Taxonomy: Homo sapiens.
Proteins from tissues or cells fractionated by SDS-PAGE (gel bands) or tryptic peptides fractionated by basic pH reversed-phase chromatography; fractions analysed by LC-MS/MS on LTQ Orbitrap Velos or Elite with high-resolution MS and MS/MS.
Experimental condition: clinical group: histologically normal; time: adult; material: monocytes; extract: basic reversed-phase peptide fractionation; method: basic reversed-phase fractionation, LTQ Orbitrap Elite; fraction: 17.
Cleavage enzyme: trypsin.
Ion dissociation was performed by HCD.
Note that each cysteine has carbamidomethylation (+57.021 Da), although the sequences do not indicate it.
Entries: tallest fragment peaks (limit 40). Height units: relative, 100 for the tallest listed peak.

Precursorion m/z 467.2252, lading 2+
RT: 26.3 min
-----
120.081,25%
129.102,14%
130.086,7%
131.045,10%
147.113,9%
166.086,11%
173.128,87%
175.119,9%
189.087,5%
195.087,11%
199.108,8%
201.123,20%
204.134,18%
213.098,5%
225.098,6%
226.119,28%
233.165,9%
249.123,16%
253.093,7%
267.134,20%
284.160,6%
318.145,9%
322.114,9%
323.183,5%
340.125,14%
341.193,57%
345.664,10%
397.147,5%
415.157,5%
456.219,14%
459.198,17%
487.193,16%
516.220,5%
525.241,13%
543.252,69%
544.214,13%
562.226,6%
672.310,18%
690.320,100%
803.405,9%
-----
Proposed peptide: (+43.01)-SLFSDHGK - confident
Modifications: carbamylation on the N-terminus
Mass error: +0.7 ppm
Protein: Histamine N-methyltransferase (HNMT, P50135)
Measured neutral mass: 932.436 Da
Order taken from the database: none
Assigned peaks: 120.081 (immonium F), 129.102 (y1-H2O), 130.086 (y1-NH3), 131.045 (b1), 147.113 (y1), 195.087 (HG internal), 204.134 (y2), 225.098 (DH-CO internal), 226.119 (b2-H2O), 253.093 (DH internal), 322.114 (SDH-H2O internal), 323.183 (y3-H2O), 340.125 (SDH internal), 341.193 (y3), 345.664 (y6++), 397.147 (SDHG internal), 456.219 (y4), 487.193 (FSDH internal), 525.241 (y5-H2O), 543.252 (y5), 672.310 (y6-H2O), 690.320 (y6), 803.405 (y7)